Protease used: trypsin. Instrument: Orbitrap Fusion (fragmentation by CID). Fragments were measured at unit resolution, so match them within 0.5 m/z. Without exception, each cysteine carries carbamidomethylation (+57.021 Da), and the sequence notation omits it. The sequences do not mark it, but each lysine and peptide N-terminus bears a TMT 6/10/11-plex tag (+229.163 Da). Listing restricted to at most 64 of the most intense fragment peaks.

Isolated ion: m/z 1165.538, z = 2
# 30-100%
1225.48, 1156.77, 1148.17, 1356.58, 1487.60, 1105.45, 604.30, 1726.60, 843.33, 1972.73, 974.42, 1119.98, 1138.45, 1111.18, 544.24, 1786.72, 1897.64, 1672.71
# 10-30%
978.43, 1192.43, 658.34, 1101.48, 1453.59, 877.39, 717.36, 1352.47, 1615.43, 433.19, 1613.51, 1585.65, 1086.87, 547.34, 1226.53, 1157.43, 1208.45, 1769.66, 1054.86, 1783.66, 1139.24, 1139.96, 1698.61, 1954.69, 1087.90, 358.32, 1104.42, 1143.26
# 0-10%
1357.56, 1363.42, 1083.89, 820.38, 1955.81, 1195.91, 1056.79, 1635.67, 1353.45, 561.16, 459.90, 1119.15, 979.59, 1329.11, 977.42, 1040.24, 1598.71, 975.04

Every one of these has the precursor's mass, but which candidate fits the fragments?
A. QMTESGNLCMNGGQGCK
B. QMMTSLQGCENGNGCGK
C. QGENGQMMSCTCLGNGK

(C)

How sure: almost certain, 99%
Fragment ions:
433.19: y2 +GK
547.34: y3 +N
604.30: y4 +G
717.36: y5 +L
877.39: y6 +C
978.43: y7 +T
1138.45: y8 +C
1225.48: y9 +S
1356.58: y10 +M
1487.60: y11 +M
1672.71: y13 +GQ
1786.72: y14 +N
1972.73: y16 +GE
544.24: b3 +QGE
658.34: b4 +N
843.33: b6 +GQ
974.42: b7 +M
1105.45: b8 +M
1192.43: b9 +S
1352.47: b10 +C
1453.59: b11 +T
1613.51: b12 +C
1726.60: b13 +L
1783.66: b14 +G
1897.64: b15 +N
1954.69: b16 +G
1208.45: y9-17
1598.71: y12-17
1769.66: y14-17
1698.61: a13
1156.77: parent-18(2+)
1157.43: parent-17(2+)
979.59: y7+i
1226.53: y9+i
1353.45: b10+i
1357.56: y10+i